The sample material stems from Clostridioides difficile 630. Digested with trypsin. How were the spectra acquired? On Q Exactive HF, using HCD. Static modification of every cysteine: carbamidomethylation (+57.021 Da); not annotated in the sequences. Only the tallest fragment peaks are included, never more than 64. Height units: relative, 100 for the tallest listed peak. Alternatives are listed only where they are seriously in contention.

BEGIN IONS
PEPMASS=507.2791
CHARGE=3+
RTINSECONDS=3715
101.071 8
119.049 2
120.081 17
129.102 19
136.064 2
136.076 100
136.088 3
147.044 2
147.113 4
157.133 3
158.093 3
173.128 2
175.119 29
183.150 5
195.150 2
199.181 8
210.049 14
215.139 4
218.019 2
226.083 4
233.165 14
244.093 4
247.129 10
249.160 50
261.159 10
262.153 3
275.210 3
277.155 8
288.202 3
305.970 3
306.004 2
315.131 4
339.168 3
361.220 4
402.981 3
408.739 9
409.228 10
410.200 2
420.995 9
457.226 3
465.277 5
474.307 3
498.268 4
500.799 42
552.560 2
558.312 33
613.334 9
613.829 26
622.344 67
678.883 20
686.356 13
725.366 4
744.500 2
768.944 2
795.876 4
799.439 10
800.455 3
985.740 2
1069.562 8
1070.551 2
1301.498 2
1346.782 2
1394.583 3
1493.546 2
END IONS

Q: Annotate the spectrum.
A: y1 +R at 175.119, y7²⁺ at 408.739, y8²⁺ +I at 465.277, y9²⁺ +A at 500.799, y10²⁺ +D at 558.312, y11²⁺ +Q at 622.344, y12²⁺ +L at 678.883, b2 +YL at 277.155, y1-NH3 at 158.093, y11-H2O²⁺ at 613.334, y11-NH3²⁺ at 613.829, b6-H2O at 686.356, b7-H2O at 799.439, a2 at 249.160, internal-QD at 244.093, internal-QDA at 315.131, immonium Q at 101.071, immonium Y at 136.076

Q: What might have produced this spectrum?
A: YLQDAIISLRGDR
Match probability: 99%

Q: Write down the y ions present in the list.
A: y1, y7, y8, y9, y10, y11 and y12.

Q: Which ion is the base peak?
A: The peak at m/z 136.076 is the ion immonium Y, which here means the immonium ion of tyrosine.

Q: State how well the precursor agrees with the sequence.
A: m/z (calc) = 507.2791; error = 0.0 ppm.